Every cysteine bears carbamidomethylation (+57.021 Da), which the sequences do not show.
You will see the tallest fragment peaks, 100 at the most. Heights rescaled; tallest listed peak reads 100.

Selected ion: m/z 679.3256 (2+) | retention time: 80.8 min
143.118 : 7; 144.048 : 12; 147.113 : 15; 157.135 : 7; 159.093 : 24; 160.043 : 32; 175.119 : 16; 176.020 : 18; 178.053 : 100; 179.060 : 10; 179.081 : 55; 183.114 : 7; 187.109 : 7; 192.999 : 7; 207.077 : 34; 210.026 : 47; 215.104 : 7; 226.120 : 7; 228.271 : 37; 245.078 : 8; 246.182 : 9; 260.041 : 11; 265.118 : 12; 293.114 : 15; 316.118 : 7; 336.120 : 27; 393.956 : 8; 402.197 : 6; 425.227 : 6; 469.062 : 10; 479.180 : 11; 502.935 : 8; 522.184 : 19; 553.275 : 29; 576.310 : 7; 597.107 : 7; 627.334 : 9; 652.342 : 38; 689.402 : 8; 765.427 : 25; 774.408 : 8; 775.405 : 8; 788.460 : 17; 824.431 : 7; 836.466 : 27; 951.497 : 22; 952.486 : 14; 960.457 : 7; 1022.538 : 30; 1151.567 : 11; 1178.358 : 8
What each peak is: 175.119 -> y1+ | 553.275 -> y4+ | 652.342 -> y5+ | 765.427 -> y6+ | 836.466 -> y7+ | 951.497 -> y8+ | 1022.538 -> y9+ | 1151.567 -> y10+ | 207.077 -> b1+ | 336.120 -> b2+ | 522.184 -> b4+ | 179.081 -> a1+
Top candidate: (+43.01)-YEADALVTYNR
Confidence: 0.90
Formula: C59H88N16O21
Calculated mass: 1356.6310 Da
Mass error: +4.2 ppm
Intensity explained: 38%
Bonds covered: 8 of 10
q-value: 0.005
Observed mass: 1356.637 Da

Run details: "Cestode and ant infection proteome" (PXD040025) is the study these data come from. Derived from Temnothorax nylanderi. The peptides result from digestion with trypsin. The measurements used Q Exactive HF as the mass spectrometer and HCD for fragmentation.